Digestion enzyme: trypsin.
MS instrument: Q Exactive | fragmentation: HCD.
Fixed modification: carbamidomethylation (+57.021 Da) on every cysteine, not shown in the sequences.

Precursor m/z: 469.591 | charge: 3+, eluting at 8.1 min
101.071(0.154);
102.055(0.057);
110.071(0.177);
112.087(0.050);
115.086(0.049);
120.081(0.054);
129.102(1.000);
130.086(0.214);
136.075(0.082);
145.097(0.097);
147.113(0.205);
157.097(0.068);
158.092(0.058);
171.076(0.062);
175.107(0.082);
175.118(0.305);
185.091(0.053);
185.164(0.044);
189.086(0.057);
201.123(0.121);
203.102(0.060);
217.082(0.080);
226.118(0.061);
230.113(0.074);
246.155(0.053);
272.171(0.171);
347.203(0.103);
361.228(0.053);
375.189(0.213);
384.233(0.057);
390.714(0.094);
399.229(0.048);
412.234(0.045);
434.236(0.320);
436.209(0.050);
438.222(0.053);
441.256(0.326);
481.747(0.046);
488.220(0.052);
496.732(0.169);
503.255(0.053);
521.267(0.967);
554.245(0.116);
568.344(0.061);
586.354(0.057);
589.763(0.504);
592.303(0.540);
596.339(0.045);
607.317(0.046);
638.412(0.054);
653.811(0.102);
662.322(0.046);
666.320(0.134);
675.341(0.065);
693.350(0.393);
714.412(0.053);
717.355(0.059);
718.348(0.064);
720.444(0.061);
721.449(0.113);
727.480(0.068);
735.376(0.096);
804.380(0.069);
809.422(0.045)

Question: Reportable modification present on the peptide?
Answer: Nope.

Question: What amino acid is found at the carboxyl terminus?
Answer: Arginine [R].

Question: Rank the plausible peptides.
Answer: KKDLTQTASSTAR
How sure: confident, 99%

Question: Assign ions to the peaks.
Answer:
175.118: y1 +R
246.155: y2 +A
347.203: y3 +T
434.236: y4 +S
521.267: y5 +S
592.303: y6 +A
693.350: y7 +T
129.102: b2 2+ +KK
586.354: b5 +DLT
714.412: b6 +Q
158.092: y1-NH3
503.255: y5-H2O
675.341: y7-H2O
804.380: y8-NH3
568.344: b5-H2O
399.229: b7-H2O 2+
171.076: internal-ST-H2O
189.086: internal-ST
230.113: internal-TQ
101.071: immonium Q
112.087: immonium R-NH3

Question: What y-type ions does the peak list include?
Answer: y1, y2, y3, y4, y5, y6 and y7.

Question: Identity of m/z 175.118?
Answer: mz=175.118; ion=y1; description=the last residue (R), charge 1+

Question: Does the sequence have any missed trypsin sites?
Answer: It contains 2, located after K1 and K2.

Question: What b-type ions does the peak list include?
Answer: b2, b5 and b6.